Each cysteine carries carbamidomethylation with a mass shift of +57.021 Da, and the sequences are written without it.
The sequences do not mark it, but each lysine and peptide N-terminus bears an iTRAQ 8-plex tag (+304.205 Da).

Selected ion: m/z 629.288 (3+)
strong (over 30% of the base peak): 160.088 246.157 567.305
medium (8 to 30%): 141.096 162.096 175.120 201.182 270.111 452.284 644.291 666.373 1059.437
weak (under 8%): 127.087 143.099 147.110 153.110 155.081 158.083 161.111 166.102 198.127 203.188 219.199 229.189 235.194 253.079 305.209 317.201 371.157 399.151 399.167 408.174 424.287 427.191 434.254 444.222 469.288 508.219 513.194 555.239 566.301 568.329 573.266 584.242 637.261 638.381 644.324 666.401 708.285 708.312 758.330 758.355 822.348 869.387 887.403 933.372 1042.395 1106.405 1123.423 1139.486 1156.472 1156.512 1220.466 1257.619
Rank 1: FDVPGDENAEM[+15.9949]DAR
Match confidence: secure, 99%
Next best: -
Mods: oxidation on M11 | Formula: C71[13C]7H120N21[15N]O30S | Calculated monoisotopic mass: 1884.8467 Da | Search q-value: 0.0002 | Source protein: Ras GTPase-activating-like protein IQGAP1 (Iqgap1, Q9JKF1) | Protein positions: 1369-1382 | Residues whose order the peaks leave open: G5-E7, M11-D12
Peaks accounted for: 127.087 -> int(PG-CO) | 155.081 -> int(PG) | 175.120 -> y1+ | 246.157 -> y2+ | 270.111 -> int(PGD) | 399.151 -> int(PGDE) | 424.287 -> a1+ | 444.222 -> y4-CH4SO+ | 452.284 -> b1+ | 508.219 -> y4+ | 513.194 -> int(PGDEN) | 567.305 -> b2+ | 573.266 -> y5-CH4SO+ | 637.261 -> y5+ | 638.381 -> a3+ | 666.373 -> b3+ | 708.285 -> y6+ | 822.348 -> y7+ | 933.372 -> y8-H2O+ | 1059.437 -> y10-CH4SO+ | 1106.405 -> y10-NH3+ | 1123.423 -> y10+ | 1220.466 -> y11+

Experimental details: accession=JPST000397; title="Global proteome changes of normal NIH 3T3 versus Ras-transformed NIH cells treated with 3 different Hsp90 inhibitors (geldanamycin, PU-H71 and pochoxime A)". In terms of species, the sample is from Mus musculus. Protease for the digest: trypsin. The measurements were made on TripleTOF 5600.